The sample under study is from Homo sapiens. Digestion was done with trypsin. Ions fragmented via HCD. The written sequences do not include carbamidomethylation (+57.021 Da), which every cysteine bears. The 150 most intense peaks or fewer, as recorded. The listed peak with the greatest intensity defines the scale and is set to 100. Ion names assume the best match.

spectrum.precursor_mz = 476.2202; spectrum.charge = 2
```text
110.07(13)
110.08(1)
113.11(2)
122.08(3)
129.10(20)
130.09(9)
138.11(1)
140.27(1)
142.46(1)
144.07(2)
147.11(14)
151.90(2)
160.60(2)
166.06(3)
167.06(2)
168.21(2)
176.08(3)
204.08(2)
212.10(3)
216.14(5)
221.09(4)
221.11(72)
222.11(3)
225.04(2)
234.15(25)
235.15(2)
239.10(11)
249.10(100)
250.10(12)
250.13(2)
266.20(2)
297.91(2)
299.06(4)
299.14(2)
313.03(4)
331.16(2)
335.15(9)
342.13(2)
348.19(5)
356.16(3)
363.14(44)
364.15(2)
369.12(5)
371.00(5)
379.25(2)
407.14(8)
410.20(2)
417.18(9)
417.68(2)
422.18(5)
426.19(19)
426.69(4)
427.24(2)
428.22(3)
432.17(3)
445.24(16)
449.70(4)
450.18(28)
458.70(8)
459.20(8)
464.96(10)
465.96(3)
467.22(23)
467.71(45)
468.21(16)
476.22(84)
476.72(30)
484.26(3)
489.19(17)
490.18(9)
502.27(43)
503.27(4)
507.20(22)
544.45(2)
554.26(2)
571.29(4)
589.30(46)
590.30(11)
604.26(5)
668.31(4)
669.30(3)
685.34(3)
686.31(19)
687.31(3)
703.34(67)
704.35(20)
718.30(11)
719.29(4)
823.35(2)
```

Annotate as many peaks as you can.
110.07 immonium H; 129.10 y1-H2O; 130.09 y1-NH3; 147.11 y1; 212.10 internal PN; 216.14 y2-H2O; 221.11 a2; 222.11 a2 isotope; 234.15 y2; 235.15 y2 isotope; 249.10 b2; 250.10 b2 isotope; 299.14 internal PNS; 331.16 y3-NH3; 335.15 a3; 348.19 y3; 356.16 internal NSGP; 363.14 b3; 364.15 b3 isotope; 422.18 a4; 427.24 y4-H2O; 428.22 y4-NH3; 432.17 b4-H2O; 445.24 y4; 450.18 b4; 467.22 precursor-H2O++; 467.71 precursor-NH3++; 468.21 precursor-NH3++ isotope; 476.22 precursor++; 476.72 precursor++ isotope; 484.26 y5-H2O; 489.19 b5-H2O; 502.27 y5; 503.27 y5 isotope; 507.20 b5; 571.29 y6-H2O; 589.30 y6; 590.30 y6 isotope; 604.26 b6; 685.34 y7-H2O; 686.31 y7-NH3; 687.31 y7-NH3 isotope; 703.34 y7; 704.35 y7 isotope; 718.30 b7

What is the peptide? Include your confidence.
(-17.03)-QHNSGPNSK, 0.99

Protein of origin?
Succinate--CoA ligase [ADP/GDP-forming] subunit alpha, mitochondrial (SUCLG1, P53597), residues 272 to 280.